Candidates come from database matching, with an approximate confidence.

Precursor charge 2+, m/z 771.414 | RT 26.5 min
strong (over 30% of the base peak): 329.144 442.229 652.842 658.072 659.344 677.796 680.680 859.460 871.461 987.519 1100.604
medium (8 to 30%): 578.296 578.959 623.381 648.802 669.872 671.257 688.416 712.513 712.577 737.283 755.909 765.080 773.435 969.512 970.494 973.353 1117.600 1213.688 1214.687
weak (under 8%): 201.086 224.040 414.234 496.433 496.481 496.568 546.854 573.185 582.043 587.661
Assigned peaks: y_6 at 659.344, y_8 at 859.460, y_9 at 987.519, y_10 at 1100.604, y_11 at 1213.688, b_2 at 201.086, b_3 at 329.144, b_4 at 442.229, y_9-18 at 969.512, y_9-17 at 970.494, a_4 at 414.234, y_11 iso1 at 1214.687
Best hit: AEQLIQSLGGEQIR
P(correct): 90%
Monoisotopic mass: 1540.8209 Da
Protein: Dynein heavy chain (SS50377_17131, V6LF91)
Position in protein: 3540-3553
Observed mass: 1540.813 Da
Residues whose order the peaks leave open: A1-E2, S7-L8, G9-R14

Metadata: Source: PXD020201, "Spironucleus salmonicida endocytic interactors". In terms of species, the sample is from Spironucleus salmonicida. Conditions of this sample: extract: native anti-HA co-immunoprecipitation eluate. enzyme=trypsin. Source instrument: Orbitrap Fusion Lumos.